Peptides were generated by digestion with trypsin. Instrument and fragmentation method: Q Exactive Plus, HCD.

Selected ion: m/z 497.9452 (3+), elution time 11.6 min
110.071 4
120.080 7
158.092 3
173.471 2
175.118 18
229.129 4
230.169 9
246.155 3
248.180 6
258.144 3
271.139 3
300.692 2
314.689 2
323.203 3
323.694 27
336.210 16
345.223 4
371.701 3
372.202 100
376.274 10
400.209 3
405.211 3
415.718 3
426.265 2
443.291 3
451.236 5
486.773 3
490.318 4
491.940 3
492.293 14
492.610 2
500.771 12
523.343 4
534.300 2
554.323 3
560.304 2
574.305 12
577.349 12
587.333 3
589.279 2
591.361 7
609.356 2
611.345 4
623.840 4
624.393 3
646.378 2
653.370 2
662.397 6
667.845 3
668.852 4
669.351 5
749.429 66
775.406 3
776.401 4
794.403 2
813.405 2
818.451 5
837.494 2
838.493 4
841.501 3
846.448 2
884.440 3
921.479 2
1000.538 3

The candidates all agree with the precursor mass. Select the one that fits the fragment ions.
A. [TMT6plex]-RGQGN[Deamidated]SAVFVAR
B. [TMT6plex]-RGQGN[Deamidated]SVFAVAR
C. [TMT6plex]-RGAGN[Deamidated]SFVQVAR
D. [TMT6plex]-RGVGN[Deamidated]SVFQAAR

Option A, [TMT6plex]-RGQGN[Deamidated]SAVFVAR.

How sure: 0.99
Matched peaks: 175.118 [y1], 246.155 [y2], 345.223 [y3], 492.293 [y4], 591.361 [y5], 662.397 [y6], 749.429 [y7], 921.479 [y9], 443.291 [b2], 314.689 [b4++], 372.202 [b5++], 415.718 [b6++], 451.236 [b7++], 1000.538 [b8], 500.771 [b8++], 574.305 [b9++], 623.840 [b10++], 158.092 [y1-NH3], 229.129 [y2-NH3], 846.448 [y8-H2O], 426.265 [b2-NH3], 554.323 [b3-NH3], 611.345 [b4-NH3], 813.405 [b6-NH3], 884.440 [b7-NH3], 491.940 [parent-H2O+++], 258.144 [internal-SAV], 405.211 [internal-SAVF], 120.080 [F immonium], 230.169 [tag ion]